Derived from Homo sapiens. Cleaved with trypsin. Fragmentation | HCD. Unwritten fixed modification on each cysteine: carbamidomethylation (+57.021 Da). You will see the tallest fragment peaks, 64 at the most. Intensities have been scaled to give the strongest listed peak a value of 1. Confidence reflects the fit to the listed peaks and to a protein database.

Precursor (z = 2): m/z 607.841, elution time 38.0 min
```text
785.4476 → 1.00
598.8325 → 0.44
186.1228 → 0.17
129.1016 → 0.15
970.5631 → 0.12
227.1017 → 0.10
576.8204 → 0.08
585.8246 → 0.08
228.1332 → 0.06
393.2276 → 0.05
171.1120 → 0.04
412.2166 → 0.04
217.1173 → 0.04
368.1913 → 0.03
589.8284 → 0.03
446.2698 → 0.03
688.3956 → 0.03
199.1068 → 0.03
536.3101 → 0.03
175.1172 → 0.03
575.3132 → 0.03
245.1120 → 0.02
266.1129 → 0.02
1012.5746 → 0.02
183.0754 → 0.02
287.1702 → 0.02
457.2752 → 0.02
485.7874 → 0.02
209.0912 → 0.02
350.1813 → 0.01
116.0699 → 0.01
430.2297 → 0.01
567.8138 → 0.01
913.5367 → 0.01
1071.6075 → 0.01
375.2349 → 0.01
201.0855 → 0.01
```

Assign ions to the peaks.
175.1172 -> y(1); 375.2349 -> y(3); 446.2698 -> y(4); 575.3132 -> y(5); 688.3956 -> y(6); 785.4476 -> y(7); 393.2276 -> y(7)²⁺; 913.5367 -> y(8); 457.2752 -> y(8)²⁺; 970.5631 -> y(9); 485.7874 -> y(9)²⁺; 1071.6075 -> y(10); 536.3101 -> y(10)²⁺; 245.1120 -> b(2); 430.2297 -> b(4); 227.1017 -> b(2)-H2O; 412.2166 -> b(4)-H2O; 116.0699 -> a(1); 217.1173 -> a(2); 598.8325 -> p-H2O²⁺; 183.0754 -> int EA-H2O; 186.1228 -> int GK; 201.0855 -> int EA; 287.1702 -> int TGK

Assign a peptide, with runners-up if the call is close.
{"[Acetyl]-TTGKPIEASIR": "99%"}